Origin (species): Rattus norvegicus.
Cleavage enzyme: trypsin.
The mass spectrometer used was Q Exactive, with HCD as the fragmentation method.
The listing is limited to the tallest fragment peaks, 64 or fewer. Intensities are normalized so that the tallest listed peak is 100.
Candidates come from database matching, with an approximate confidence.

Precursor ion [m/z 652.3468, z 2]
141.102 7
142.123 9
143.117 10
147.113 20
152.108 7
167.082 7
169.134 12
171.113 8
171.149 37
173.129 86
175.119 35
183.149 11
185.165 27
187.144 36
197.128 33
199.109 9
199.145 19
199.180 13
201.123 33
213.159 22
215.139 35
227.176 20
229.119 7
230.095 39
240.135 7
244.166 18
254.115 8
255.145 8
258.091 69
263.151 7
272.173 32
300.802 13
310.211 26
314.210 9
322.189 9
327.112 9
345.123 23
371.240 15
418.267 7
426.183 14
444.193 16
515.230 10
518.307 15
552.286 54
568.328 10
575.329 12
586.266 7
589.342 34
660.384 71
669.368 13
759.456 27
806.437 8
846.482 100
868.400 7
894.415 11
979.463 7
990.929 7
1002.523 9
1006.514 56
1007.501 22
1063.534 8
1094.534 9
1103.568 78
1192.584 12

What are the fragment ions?
ion	m/z
y1	175.119
y2	272.173
y3	371.240
y4	518.307
y5	589.342
y6	660.384
y7	759.456
y8	846.482
y9	1006.514
y10	1103.568
y10++	552.286
b2	201.123
y2-NH3	255.145
a2	173.129
VA-CO internal	143.117
VP-CO internal	169.134
VA internal	171.113
VP internal	197.128
PC(+57.02)-CO internal	230.095
PC(+57.02) internal	258.091
PC(+57.02)S-H2O internal	327.112
PC(+57.02)S internal	345.123
PC(+57.02)SV internal	444.193
PC(+57.02)SVA internal	515.230
PC(+57.02)SVAA internal	586.266

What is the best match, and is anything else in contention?
SIPC(+57.02)SVAAFVPR, 0.99

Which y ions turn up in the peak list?
y1, y2, y3, y4, y5, y6, y7, y8, y9 and y10.

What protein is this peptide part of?
3-oxoacyl-[acyl-carrier-protein] synthase, mitochondrial (Oxsm, G3V6R7), residues 80 to 91.

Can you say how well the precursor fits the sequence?
Theoretical m/z = 652.3450, thus error = +2.8 ppm.

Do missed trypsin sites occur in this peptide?
Zero missed sites.